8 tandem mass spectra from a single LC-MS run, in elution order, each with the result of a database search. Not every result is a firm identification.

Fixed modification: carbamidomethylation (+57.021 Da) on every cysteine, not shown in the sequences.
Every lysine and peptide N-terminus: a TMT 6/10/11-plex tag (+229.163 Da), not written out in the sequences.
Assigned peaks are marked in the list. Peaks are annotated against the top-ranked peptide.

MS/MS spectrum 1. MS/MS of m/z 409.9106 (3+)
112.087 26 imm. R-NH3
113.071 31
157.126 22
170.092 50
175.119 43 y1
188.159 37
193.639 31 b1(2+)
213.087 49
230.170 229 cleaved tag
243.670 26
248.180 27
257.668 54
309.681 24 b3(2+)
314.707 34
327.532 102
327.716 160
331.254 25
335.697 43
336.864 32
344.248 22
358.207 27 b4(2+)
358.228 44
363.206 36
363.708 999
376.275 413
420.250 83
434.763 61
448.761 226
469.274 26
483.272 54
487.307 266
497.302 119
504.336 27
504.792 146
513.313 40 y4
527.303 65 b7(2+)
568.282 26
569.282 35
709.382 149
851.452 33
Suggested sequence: RYS(-h2o)PPIQR [35%]

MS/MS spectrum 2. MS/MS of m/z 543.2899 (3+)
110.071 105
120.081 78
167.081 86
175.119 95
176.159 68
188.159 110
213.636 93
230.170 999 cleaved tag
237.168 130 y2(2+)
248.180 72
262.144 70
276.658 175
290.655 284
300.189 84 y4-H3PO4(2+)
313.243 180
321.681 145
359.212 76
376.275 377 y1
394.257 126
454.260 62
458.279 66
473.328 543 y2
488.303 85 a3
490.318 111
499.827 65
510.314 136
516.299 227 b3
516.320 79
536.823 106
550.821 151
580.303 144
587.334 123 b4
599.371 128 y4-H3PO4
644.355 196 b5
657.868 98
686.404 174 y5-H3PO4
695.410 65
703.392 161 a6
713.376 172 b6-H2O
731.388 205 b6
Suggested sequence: TGQAGSLSGS(ph)PK [98%]
Modifications: phosphorylation on S10; Theoretical neutral mass: 1626.8384 Da; Bonds covered: 6 of 11

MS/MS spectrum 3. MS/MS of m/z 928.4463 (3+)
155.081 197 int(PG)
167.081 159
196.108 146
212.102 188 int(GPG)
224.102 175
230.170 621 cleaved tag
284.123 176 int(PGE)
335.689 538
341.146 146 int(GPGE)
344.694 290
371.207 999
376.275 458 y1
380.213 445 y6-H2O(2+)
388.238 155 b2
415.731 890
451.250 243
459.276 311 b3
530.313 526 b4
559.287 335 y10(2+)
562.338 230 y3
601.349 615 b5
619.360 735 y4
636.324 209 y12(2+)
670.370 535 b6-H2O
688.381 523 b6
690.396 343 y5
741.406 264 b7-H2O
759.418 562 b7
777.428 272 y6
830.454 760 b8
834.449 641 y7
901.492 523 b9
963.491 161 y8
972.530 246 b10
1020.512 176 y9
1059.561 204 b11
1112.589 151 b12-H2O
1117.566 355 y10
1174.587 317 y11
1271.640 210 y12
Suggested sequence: SAAAASAAAASAASGS(ph)PGPGEGSAGGEK [70%]; SAAAASAAAASAAS(ph)GSPGPGEGSAGGEK [25%]
The doubt is over which residue is modified.

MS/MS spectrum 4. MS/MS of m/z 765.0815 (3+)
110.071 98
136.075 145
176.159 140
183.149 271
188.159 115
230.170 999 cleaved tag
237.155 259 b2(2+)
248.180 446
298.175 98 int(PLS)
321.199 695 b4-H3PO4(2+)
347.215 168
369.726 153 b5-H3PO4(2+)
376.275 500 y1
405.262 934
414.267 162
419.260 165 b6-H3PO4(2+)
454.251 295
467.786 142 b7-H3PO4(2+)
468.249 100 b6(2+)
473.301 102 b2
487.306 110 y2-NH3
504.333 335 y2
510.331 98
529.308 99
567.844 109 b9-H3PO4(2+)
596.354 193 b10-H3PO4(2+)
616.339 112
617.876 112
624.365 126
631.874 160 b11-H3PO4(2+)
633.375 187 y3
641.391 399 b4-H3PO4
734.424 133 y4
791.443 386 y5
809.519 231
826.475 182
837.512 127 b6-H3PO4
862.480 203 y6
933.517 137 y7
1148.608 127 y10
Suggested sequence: SRVS(ph)PVPLSGAAAGTEQK [99%]
Modifications: phosphorylation on S4; Theoretical neutral mass: 2292.2245 Da; Bonds covered: 10 of 17; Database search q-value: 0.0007

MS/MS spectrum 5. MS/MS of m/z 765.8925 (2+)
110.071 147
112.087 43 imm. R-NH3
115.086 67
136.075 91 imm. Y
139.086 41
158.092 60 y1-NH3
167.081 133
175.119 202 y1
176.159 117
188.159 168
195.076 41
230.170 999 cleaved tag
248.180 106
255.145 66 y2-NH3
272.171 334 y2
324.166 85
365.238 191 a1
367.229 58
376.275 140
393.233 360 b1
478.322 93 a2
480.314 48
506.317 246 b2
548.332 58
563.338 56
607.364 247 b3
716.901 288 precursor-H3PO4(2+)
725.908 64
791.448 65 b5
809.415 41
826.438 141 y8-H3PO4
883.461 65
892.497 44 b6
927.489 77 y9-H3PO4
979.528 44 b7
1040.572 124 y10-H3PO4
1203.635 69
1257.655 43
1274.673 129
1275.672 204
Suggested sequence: YITPSTSLS(ph)PR [95%]
Modifications: phosphorylation on S9; Theoretical neutral mass: 1529.7694 Da; Bonds covered: 8 of 10; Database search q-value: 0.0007

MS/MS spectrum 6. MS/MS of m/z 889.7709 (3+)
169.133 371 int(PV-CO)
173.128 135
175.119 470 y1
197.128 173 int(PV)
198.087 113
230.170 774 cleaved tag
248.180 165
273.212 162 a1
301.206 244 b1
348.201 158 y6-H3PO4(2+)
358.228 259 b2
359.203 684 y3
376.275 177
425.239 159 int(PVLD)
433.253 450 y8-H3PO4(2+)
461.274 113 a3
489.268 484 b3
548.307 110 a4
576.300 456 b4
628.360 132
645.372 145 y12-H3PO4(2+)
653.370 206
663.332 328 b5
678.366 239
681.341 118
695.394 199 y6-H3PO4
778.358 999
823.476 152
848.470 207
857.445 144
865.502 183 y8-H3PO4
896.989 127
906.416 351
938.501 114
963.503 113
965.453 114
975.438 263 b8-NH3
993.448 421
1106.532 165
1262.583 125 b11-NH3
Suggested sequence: AGMSSNQSISSPVLDAVPRT(ph)PSR with an M+1 precursor [50%]; AGMSSN(deam)QS(ph)ISSPVLDAVPRTPSR [30%]

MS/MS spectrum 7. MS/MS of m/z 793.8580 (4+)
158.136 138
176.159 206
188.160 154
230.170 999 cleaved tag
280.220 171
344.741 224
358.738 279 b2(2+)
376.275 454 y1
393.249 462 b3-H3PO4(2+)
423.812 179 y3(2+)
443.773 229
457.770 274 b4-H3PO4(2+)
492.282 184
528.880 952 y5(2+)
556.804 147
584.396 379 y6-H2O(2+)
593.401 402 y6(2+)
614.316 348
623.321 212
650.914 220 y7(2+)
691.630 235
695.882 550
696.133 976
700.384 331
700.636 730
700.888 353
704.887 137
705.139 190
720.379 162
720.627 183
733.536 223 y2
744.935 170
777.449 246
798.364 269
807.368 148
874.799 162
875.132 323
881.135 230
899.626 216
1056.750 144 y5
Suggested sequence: KES(ph)ES(ph)EDS(ph)S(ph)DDEPLIKK [98%]
Modifications: phosphorylation on S3, phosphorylation on S5, phosphorylation on S8 and phosphorylation on S9; Theoretical neutral mass: 3171.4127 Da; Bonds covered: 7 of 16

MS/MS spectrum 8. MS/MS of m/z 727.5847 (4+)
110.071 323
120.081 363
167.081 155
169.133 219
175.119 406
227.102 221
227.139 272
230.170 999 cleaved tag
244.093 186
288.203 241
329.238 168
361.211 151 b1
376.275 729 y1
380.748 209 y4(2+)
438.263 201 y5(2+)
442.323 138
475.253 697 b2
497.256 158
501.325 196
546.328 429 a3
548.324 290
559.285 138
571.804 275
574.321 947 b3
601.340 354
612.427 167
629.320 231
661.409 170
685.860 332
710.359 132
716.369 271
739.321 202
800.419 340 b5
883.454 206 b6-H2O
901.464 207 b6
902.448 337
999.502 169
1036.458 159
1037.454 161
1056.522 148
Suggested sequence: MNVPETM(ox)N(deam)EVLDMS(ph)DDEVRK [40%]; MNVPETMNEVLDM(ox)S(ph)DDEVRK with an M+1 precursor [35%]; MNVPETM(ox)NEVLDMS(ph)DDEVRK with an M+1 precursor [10%]

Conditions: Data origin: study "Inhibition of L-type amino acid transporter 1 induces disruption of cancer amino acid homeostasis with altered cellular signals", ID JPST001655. Species sampled: Homo sapiens. Protein digestion was performed with trypsin. Instrument of acquisition: Q Exactive.